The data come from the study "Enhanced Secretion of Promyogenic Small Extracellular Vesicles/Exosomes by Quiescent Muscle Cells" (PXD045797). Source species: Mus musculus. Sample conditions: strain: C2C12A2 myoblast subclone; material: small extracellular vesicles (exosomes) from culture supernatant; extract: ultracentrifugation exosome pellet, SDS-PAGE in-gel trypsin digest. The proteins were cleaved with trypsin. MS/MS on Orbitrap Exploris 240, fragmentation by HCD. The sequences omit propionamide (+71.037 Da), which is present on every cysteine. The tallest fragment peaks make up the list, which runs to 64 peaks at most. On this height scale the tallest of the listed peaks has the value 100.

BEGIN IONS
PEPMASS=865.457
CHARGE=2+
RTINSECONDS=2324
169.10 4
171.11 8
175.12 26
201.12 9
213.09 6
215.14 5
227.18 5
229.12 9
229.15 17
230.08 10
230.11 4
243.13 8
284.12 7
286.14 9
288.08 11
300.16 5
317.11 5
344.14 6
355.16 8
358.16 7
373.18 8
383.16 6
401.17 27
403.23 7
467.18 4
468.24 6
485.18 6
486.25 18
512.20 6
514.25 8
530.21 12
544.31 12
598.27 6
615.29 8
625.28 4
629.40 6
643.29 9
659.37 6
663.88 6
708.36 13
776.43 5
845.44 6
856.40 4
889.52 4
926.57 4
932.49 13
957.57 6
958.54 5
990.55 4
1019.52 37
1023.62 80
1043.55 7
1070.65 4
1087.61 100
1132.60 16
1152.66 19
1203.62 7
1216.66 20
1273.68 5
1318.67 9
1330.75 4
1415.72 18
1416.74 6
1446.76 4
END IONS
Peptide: LGDDLEPTLM[Oxidation]LLLDR
Est. probability: 0.99
Not ruled out: none found
PTMs: oxidation on M10
Molecular formula: C75H128N18O26S
Share of listed intensity explained: 53%
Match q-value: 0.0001
Source protein: Cullin-associated NEDD8-dissociated protein 2 (Cand2, Q6ZQ73)
Protein positions: 605-619
Taxon: Mus musculus
Precursor neutral mass: 1728.899 Da
Order taken from the database: L1-G2, P7-T8, L13-D14
Explained peaks: [(1087.61, "y9+"), (1023.62, "y9-CH4SO+"), (401.17, "b4+"), (175.12, "y1+"), (1216.66, "y10+"), (1152.66, "y10-CH4SO+"), (544.31, "y9++"), (288.08, "internal GDD"), (286.14, "b3+"), (643.29, "b6+"), (615.29, "a6+"), (514.25, "b5+"), (171.11, "b2+"), (358.16, "internal DLE"), (403.23, "y3+"), (344.14, "internal DDL"), (383.16, "b4-H2O+"), (629.40, "y5+"), (776.43, "y6+"), (926.57, "y8-CH4SO+"), (889.52, "y7+"), (625.28, "b6-H2O+")]
Further peaks fit a co-eluting peptide: DNSPDALSSWEELLR (2+), giving b2+ 230.08, b3+ 317.11, y5+ 659.37, y7+ 932.49, y9+ 1132.60, y11+ 1318.67, y12+ 1415.72